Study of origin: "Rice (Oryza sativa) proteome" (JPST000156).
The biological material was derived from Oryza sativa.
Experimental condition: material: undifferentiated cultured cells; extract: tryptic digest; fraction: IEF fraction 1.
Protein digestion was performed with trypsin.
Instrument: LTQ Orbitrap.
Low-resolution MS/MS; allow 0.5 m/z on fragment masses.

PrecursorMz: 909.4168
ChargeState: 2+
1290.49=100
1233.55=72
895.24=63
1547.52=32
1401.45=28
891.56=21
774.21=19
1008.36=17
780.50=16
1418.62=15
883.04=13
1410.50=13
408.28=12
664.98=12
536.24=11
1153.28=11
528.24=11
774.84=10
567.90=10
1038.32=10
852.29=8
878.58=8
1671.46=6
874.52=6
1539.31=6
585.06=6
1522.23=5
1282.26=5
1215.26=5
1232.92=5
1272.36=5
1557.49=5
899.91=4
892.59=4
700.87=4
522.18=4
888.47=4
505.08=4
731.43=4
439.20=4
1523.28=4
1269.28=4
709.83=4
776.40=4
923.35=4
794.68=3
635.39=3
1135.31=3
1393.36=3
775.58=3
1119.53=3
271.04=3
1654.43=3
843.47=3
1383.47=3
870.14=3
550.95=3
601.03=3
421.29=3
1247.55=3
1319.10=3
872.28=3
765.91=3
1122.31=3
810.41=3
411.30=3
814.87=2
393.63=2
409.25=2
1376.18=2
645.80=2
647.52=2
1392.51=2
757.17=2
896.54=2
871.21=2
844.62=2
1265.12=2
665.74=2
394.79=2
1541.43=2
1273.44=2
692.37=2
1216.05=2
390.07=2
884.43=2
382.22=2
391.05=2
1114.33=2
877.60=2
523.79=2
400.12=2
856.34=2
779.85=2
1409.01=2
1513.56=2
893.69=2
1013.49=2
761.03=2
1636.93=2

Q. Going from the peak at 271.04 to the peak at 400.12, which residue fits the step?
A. The spacing comes out at 129.08. That corresponds to glutamate (E), residue mass 129.04.

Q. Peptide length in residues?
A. 16 residues long.

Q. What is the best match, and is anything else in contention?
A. NGVEQGPQIDDEQFNK
ID confidence: near certain

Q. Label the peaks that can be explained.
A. 271.04 (b3) | 390.07 (y3-H2O) | 400.12 (b4) | 408.28 (y3) | 409.25 (y3 13C) | 528.24 (b5) | 536.24 (y4) | 585.06 (b6) | 645.80 (y11++) | 664.98 (y5 or b7-NH3) | 709.83 (y12++) | 774.21 (y13++) | 780.50 (y6) | 810.41 (b8) | 895.24 (y7) | 923.35 (b9) | 1008.36 (y8) | 1038.32 (b10) | 1135.31 (b11-H2O) | 1153.28 (b11) | 1233.55 (y10) | 1290.49 (y11) | 1392.51 (b13-H2O) | 1401.45 (y12-NH3) | 1410.50 (b13) | 1418.62 (y12) | 1547.52 (y13) | 1557.49 (b14)

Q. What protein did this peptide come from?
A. Aldehyde dehydrogenase ALDH2b (Os06g0270900, A3BAJ7), residues 385 to 400.

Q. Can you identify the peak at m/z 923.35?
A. m/z: 923.35 | Ion: b9 | Description: the first 9 residues (NGVEQGPQI), charge 1+